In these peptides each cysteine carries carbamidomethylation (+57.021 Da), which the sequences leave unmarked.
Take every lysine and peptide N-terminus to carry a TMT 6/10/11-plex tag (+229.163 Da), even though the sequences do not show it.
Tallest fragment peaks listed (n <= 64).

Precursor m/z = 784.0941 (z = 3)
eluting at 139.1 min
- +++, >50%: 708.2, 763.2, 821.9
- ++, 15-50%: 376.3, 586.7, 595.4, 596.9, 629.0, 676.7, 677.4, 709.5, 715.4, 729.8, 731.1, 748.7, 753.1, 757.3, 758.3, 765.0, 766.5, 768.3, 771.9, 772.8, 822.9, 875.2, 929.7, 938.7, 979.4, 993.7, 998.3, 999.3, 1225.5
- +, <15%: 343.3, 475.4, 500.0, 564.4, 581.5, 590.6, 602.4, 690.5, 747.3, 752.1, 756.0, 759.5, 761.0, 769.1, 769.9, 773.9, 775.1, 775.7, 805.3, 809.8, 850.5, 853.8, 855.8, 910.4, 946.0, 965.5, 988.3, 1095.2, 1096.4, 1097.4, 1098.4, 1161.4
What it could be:
#1 DHILPPSSIYPSVLASGPDR - very likely
Modified residues: only the fixed ones | Calculated mass: 2349.2532 Da | Mass error: +3.1 ppm | Backbone bonds with an ion: 7 of 19 | Protein's organism: Homo sapiens | Precursor neutral mass: 2349.260 Da | Residues the ladder does not order: D1-L4, P6-I9, P11-V13, S16-R20
Explained peaks:
715.4: y7
998.3: y10
1161.4: y11
581.5: y11^2
821.9: y16^2
708.2: b4
805.3: b5
676.7: b10^2
875.2: b14^2
910.4: b15^2
999.3: y10 13C

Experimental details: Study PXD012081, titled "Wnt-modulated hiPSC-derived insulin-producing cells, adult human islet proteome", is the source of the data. The sample was prepared from Homo sapiens. Experimental condition: run type: fraction series; material: hiPSC-derived pancreatic endocrine cells and adult pancreatic islets (mixed in TMT pool); extract: basic pH reversed-phase peptide fraction. The digestion used trypsin. Acquisition details: instrument Orbitrap Fusion, fragmentation CID. Expect fragment mass errors of up to 0.5 m/z.